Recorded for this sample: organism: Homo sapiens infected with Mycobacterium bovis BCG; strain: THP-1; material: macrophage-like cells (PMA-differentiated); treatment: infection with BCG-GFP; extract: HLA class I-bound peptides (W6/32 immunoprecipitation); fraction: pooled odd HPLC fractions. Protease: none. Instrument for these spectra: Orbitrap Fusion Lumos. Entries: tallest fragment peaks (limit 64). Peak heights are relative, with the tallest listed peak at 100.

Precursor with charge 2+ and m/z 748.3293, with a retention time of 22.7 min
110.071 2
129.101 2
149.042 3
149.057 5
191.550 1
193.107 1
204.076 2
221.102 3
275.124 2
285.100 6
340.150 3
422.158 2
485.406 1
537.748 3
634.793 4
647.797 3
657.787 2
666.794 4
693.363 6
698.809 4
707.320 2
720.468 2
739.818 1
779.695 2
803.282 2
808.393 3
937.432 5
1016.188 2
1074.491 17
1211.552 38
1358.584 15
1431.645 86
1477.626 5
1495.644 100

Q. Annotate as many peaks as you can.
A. [(693.363, "y5"), (808.393, "y6 +D"), (937.432, "y7 +E"), (1074.491, "y8 +H"), (537.748, "y8 2+"), (1211.552, "y9 +H"), (1358.584, "y10 +M[Oxidation]"), (285.100, "b2 +HM[Oxidation]"), (422.158, "b3 +H"), (803.282, "b6 +HED"), (657.787, "b10 2+"), (221.102, "b2-CH4SO"), (1495.644, "precursor"), (110.071, "imm(H)")]

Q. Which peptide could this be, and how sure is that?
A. HM[Oxidation]HHEDQQVRY
Confidence: firm, 99%

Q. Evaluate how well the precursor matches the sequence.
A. The error is +1.2 ppm relative to the theoretical m/z of 748.3284.